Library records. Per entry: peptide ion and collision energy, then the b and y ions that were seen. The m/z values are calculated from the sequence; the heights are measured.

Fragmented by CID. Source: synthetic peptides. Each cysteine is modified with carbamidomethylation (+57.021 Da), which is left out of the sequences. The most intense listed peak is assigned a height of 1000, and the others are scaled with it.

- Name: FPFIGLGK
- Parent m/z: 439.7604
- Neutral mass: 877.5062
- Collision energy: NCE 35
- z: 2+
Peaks
204.1343	45 = y2
245.1284	318 = b2
317.2183	91 = y3
374.2398	296 = y4
392.1969	91 = b3
487.3239	227 = y5
505.2809	45 = b4
634.3923	1000 = y6
675.3865	23 = b6
731.4450	432 = y7
732.4079	182 = b7
$$$$

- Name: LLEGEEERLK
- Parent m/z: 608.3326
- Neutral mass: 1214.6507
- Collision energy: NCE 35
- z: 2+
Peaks
227.1754	250 = b2
260.1969	40 = y2
337.6952	30 = y5++
356.2180	90 = b3
402.2165	20 = y6++
413.2395	30 = b4
416.2980	250 = y3
430.7273	260 = y7++
478.7378	60 = b8++
495.2485	1000 = y8++
535.2798	50 = b9++
542.2820	60 = b5
545.3406	260 = y4
551.7906	670 = y9++
671.3246	60 = b6
674.3832	320 = y5
800.3672	50 = b7
803.4258	140 = y6
860.4472	830 = y7
956.4683	110 = b8
989.4898	830 = y8
1069.5524	220 = b9
1102.5739	40 = y9
$$$$

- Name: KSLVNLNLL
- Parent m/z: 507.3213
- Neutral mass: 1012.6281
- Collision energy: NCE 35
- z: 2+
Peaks
216.1343	10 = b2
245.1860	320 = y2
329.2183	30 = b3
359.2289	120 = y3
385.2320	90 = b7++
428.2867	760 = b4
441.7740	1000 = b8++
472.3130	140 = y4
542.3297	100 = b5
586.3559	220 = y5
655.4138	170 = b6
685.4243	40 = y6
769.4567	600 = b7
798.5084	20 = y7
882.5407	530 = b8
$$$$

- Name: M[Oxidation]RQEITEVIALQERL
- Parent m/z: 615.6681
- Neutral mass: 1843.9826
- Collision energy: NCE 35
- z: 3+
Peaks
288.2030	103 = y2
388.1920	34 = b6++
417.2456	310 = y3
421.7584	69 = y7++
452.7133	69 = b7++
502.2475	448 = b8++
535.8138	69 = y9++
545.3042	483 = y4
558.7896	724 = b9++
586.3377	69 = y10++
594.3081	965 = b10++
650.8501	931 = b11++
658.3882	414 = y5
674.3290	34 = b5
714.8794	448 = b12++
729.4254	310 = y6
779.4007	379 = b13++
842.5094	138 = y7
857.4512	1000 = b14++
904.4193	34 = b7
1003.4877	207 = b8
1116.5718	34 = b9
$$$$

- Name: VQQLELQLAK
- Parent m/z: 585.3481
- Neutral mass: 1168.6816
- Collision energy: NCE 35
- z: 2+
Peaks
218.1499	50 = y2
228.1343	300 = b2
331.2340	90 = y3
356.1928	180 = b3
459.2926	160 = y4
469.2769	100 = b4
471.7846	60 = y8++
535.8138	150 = y9++
572.3766	210 = y5
598.3195	50 = b5
701.4192	290 = y6
711.4036	80 = b6
814.5033	400 = y7
839.4622	70 = b7
942.5618	1000 = y8
952.5462	70 = b8
1023.5833	110 = b9
$$$$

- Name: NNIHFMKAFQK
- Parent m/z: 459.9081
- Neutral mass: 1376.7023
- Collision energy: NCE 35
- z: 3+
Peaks
147.1128	23 = y1
211.6235	81 = y3++
229.0931	128 = b2
247.1421	23 = y4++
311.1896	35 = y5++
342.1772	58 = b3
376.7098	47 = y6++
422.2398	186 = y3
443.2236	70 = b7++
450.2440	256 = y7++
479.2361	35 = b4
493.2769	151 = y4
518.7735	628 = y8++
575.3155	1000 = y9++
616.3057	116 = b10++
621.3719	35 = y5
626.3045	35 = b5
632.3370	523 = y10++
757.3450	35 = b6
899.4808	35 = y7
$$$$

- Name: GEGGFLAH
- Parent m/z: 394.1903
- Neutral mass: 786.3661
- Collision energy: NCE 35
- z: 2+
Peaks
156.0768	10 = y1
187.0713	400 = b2
227.1139	40 = y2
244.0928	50 = b3
301.1143	70 = b4
340.1979	90 = y3
365.6796	30 = y7++
448.1827	40 = b5
487.2664	90 = y4
544.2878	70 = y5
561.2667	20 = b6
601.3093	1000 = y6
632.3038	10 = b7
$$$$

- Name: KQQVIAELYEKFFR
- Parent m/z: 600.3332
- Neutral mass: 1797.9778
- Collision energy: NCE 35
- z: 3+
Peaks
242.6475	10 = b4++
257.1608	50 = b2
299.1790	80 = y4++
322.1874	60 = y2
363.7003	20 = y5++
385.2194	80 = b3
399.2294	50 = b7++
445.2320	200 = y6++
469.2558	460 = y3
484.2878	110 = b4
501.7740	550 = y7++
537.3031	410 = b9++
566.2953	90 = y8++
597.3719	10 = b5
658.3559	160 = y10++
668.4090	60 = b6
707.8901	190 = y11++
726.3933	220 = y5
739.4061	30 = b12++
771.9194	550 = y12++
797.4516	290 = b7
812.9403	40 = b13++
835.9487	1000 = y13++
889.4567	210 = y6
910.5356	100 = b8
1002.5407	60 = y7
1073.5990	20 = b9
1131.5834	30 = y8
1202.6416	80 = b10
1414.7729	10 = y11
$$$$

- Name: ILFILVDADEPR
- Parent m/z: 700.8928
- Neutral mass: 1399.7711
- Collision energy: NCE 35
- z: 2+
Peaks
227.1754	70 = b2
272.1717	470 = y2
374.2438	280 = b3
401.2143	320 = y3
457.7325	50 = y8++
487.3279	420 = b4
514.2745	10 = y9++
516.2413	260 = y4
587.2784	640 = y5
600.4119	600 = b5
644.3508	40 = y11++
801.3737	1000 = y7
814.5073	170 = b7
885.5444	220 = b8
914.4578	640 = y8
1000.5714	230 = b9
1027.5419	210 = y9
1129.6140	460 = b10
1174.6102	280 = y10
1226.6667	20 = b11
$$$$

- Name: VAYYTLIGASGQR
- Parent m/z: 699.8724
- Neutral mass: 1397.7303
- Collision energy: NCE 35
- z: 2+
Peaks
303.1775	20 = y2
334.1761	40 = b3
360.1990	220 = y3
447.2310	330 = y4
451.7563	20 = y9++
497.2395	40 = b4
518.2681	250 = y5
533.2880	10 = y10++
575.2896	1000 = y6
598.2871	50 = b5
614.8196	80 = y11++
650.3383	10 = y12++
688.3737	230 = y7
711.3712	160 = b6
801.4577	140 = y8
824.4553	490 = b7
881.4767	130 = b8
902.5054	180 = y9
952.5139	210 = b9
1039.5459	150 = b10
1065.5687	80 = y10
1224.6259	40 = b12
1228.6321	30 = y11
$$$$

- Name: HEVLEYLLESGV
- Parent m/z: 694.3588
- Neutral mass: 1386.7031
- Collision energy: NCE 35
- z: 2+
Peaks
262.1397	210 = y3
366.1772	30 = b3
391.1823	220 = y4
442.7292	100 = b7++
479.2613	70 = b4
499.2713	310 = b8++
504.2664	390 = y5
563.7926	1000 = b9++
607.3086	650 = b10++
608.3038	370 = b5
617.3505	260 = y6
635.8193	200 = b11++
771.3672	290 = b6
780.4138	240 = y7
884.4512	740 = b7
909.4564	60 = y8
997.5353	760 = b8
1022.5405	30 = y9
1126.5779	620 = b9
1213.6100	100 = b10
1270.6313	50 = b11
$$$$

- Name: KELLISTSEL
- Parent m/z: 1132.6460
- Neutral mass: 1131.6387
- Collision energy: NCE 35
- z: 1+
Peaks
371.2289	60 = b3
484.3130	110 = b4
536.2562	30 = y5
597.3970	530 = b5
649.3403	50 = y6
684.4291	180 = b6
762.4244	40 = y7
785.4767	280 = b7
872.5088	370 = b8
875.5084	40 = y8
1001.5513	1000 = b9
1004.5510	20 = y9
$$$$

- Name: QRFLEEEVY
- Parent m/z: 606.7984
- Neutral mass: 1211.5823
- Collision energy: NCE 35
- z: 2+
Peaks
182.0812	80 = y1
281.1496	80 = y2
285.1670	30 = b2
410.1922	20 = y3
432.2354	10 = b3
466.7273	310 = b7++
516.2615	1000 = b8++
539.2347	30 = y4
545.3195	50 = b4
668.2773	20 = y5
674.3621	70 = b5
803.4046	60 = b6
928.4299	20 = y7
932.4472	300 = b7
1031.5156	240 = b8
$$$$